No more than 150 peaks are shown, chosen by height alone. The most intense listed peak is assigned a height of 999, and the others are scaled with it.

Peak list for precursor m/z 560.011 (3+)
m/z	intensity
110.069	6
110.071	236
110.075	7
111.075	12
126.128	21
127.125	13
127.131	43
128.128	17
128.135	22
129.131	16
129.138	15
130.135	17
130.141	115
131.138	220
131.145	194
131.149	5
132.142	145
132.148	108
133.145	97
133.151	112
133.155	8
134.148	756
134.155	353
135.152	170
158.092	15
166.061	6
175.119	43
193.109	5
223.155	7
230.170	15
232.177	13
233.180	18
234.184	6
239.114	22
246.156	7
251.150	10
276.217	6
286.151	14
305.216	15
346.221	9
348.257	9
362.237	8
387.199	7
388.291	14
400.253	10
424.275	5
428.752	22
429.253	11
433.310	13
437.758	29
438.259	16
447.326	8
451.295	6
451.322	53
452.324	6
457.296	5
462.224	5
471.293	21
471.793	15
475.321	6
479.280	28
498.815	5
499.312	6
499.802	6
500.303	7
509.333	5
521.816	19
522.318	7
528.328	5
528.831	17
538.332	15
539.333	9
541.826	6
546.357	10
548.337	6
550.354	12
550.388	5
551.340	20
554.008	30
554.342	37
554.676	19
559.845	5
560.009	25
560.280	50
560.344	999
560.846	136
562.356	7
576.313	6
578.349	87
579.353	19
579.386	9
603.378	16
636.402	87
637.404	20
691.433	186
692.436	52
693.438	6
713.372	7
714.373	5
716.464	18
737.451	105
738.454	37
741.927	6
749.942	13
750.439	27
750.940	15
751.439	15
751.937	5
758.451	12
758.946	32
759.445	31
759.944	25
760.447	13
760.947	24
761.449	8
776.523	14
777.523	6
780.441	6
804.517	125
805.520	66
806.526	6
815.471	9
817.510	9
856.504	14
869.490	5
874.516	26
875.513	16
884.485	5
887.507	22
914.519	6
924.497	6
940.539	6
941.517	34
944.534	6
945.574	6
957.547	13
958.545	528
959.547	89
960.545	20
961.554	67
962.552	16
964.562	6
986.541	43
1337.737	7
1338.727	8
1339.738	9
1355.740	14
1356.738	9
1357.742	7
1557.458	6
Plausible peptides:
1. (tmtpro)-SSVLLHTGQK(tmtpro) | secure
Modifications: a TMTpro tag on the N-terminus and a TMTpro tag on K10; Chemical formula: C62[13C]14H130N16[15N]4O21; Explained intensity: 59%; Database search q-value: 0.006; Precursor neutral mass: 1677.011 Da
Matched peaks: 451.322: y1 | 579.386: y2 | 636.402: y3 | 737.451: y4 | 874.516: y5 | 437.758: y5++ | 479.280: b2 | 578.349: b3 | 691.433: b4 | 804.517: b5 | 471.293: b6++ | 521.816: b7++ | 433.310: y1-H2O | 562.356: y2-NH3 | 856.504: y5-H2O | 428.752: y5-H2O++ | 550.354: a3 | 776.523: a5 | 554.008: prec-H2O+++ | 560.009: prec+++ | 223.155: int(LH-CO) | 239.114: int(HT) | 251.150: int(LH) | 110.071: immonium H | 305.216: tag ion | 126.128: reporter ion | 127.125: reporter ion | 127.131: reporter ion | 128.128: reporter ion | 128.135: reporter ion | 129.131: reporter ion | 129.138: reporter ion | 130.135: reporter ion | 130.141: reporter ion | 131.138: reporter ion | 131.145: reporter ion | 131.149: reporter ion | 132.142: reporter ion | 132.148: reporter ion | 133.145: reporter ion | 133.151: reporter ion | 133.155: reporter ion | 134.148: reporter ion | 134.155: reporter ion | 135.152: reporter ion | 111.075: immonium H isotope | 429.253: y5-H2O++ isotope | 438.259: y5++ isotope | 452.324: y1 isotope | 471.793: b6++ isotope | 522.318: b7++ isotope | 554.342: prec-H2O+++ isotope | 554.676: prec-H2O+++ 2nd isotope | 579.353: b3 isotope | 637.404: y3 isotope | 692.436: b4 isotope | 693.438: b4 2nd isotope | 738.454: y4 isotope | 777.523: a5 isotope | 805.520: b5 isotope | 806.526: b5 2nd isotope | 875.513: y5 isotope

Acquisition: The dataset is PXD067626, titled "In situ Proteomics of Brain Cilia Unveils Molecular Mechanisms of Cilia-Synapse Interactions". The sample comes from Mus musculus. The sample: extract: streptavidin-enriched biotinylated proteins; fraction: fraction 1. Proteins were proteolysed with trypsin. Frag. method: HCD.